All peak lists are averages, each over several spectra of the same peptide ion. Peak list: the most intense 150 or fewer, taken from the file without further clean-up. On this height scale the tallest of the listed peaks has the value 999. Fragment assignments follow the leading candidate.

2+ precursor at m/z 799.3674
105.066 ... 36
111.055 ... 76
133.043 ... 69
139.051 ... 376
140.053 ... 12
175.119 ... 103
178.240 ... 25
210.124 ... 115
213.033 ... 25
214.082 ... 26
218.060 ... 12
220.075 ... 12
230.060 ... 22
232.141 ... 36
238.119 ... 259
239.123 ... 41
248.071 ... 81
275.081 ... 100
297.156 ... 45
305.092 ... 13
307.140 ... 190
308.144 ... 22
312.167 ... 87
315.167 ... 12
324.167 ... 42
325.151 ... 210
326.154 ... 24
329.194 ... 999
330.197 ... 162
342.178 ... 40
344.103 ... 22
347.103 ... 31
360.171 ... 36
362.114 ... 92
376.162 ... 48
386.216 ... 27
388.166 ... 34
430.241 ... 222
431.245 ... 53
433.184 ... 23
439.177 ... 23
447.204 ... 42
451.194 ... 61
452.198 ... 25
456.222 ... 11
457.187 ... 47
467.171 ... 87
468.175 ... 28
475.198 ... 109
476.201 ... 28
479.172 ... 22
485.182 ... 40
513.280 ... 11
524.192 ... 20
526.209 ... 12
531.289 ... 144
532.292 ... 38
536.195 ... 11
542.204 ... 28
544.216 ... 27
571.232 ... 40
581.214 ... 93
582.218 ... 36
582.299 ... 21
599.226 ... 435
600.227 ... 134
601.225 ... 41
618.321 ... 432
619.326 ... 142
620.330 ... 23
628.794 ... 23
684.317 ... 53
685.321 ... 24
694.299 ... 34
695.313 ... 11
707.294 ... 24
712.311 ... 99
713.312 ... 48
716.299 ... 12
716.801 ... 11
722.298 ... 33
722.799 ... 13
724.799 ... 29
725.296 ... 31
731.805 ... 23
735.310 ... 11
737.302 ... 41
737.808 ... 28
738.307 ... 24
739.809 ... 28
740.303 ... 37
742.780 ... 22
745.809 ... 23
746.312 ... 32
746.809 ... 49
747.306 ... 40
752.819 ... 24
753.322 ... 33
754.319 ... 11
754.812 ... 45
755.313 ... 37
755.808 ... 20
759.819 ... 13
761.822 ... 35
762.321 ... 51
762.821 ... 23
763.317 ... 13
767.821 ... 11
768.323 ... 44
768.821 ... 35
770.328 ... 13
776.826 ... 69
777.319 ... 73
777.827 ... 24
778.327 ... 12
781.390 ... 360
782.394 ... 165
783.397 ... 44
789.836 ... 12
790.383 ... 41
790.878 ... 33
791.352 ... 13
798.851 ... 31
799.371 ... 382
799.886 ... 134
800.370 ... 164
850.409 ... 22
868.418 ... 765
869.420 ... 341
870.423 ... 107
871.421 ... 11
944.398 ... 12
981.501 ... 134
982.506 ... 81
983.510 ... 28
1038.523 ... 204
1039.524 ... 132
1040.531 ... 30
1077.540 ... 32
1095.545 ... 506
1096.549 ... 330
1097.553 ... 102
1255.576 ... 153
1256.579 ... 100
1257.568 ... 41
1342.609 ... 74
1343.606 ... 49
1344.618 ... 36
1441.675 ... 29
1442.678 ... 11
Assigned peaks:
| m/z | ion |
|---|---|
| 175.119 | y1 |
| 232.141 | y2 |
| 329.194 | y3 |
| 430.241 | y4 |
| 531.289 | y5 |
| 618.321 | y6 |
| 781.390 | y7 |
| 868.418 | y8 |
| 981.501 | y9 |
| 1038.523 | y10 |
| 1095.545 | y11 |
| 1255.576 | y12 |
| 1342.609 | y13 |
| 1441.675 | y14 |
| 312.167 | y3-NH3 |
| 513.280 | y5-H2O |
| 850.409 | y8-H2O |
| 1077.540 | y11-H2O |
| 139.051 | b2-H2O |
| 238.119 | b3-H2O |
| 325.151 | b4-H2O |
| 485.182 | b5-H2O |
| 542.204 | b6-H2O |
| 599.226 | b7-H2O |
| 712.311 | b8-H2O |
| 799.371 | precursor++ |
| 218.060 | C[Carbamidomethyl]G internal |
| 220.075 | SC[Carbamidomethyl]-CO internal |
| 230.060 | SC[Carbamidomethyl]-H2O internal |
| 248.071 | SC[Carbamidomethyl] internal |
| 275.081 | C[Carbamidomethyl]GG internal |
| 305.092 | SC[Carbamidomethyl]G internal |
| 315.167 | GGLS internal |
| 362.114 | SC[Carbamidomethyl]GG internal |
| 388.166 | C[Carbamidomethyl]GGL internal |
| 439.177 | SYST internal |
| 133.043 | imm C(cam) |
| 140.053 | b2-H2O M+1 |
| 239.123 | b3-H2O M+1 |
| 326.154 | b4-H2O M+1 |
| 330.197 | y3 M+1 |
| 431.245 | y4 M+1 |
| 532.292 | y5 M+1 |
| 600.227 | b7-H2O M+1 |
| 601.225 | b7-H2O M+2 |
| 619.326 | y6 M+1 |
| 620.330 | y6 M+2 |
| 713.312 | b8-H2O M+1 |
| 782.394 | y7 M+1 |
| 783.397 | y7 M+2 |
| 799.886 | precursor++ M+1 |
| 869.420 | y8 M+1 |
| 870.423 | y8 M+2 |
| 871.421 | y8 M+3 |
| 982.506 | y9 M+1 |
| 983.510 | y9 M+2 |
| 1039.524 | y10 M+1 |
| 1040.531 | y10 M+2 |
| 1096.549 | y11 M+1 |
| 1097.553 | y11 M+2 |
| 1256.579 | y12 M+1 |
| 1257.568 | y12 M+2 |
| 1343.606 | y13 M+1 |
| 1344.618 | y13 M+2 |
| 1442.678 | y14 M+1 |
Top candidate: [Acetyl]-GGVSC[Carbamidomethyl]GGLSYSTTPGR
Conf.: near certain, 99%
Other candidates: none
Mods: acetylation on the N-terminus and carbamidomethylation on C5
Calculated mass: 1596.7202 Da
Intensity explained: 75%
Bond coverage: 14 of 15
Protein match: Keratin, type II cuticular Hb5 (KRT85, P78386)
Taxon: Homo sapiens
Order taken from the database: G1-G2

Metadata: Origin (species): Homo sapiens. Fragmentation was carried out by HCD.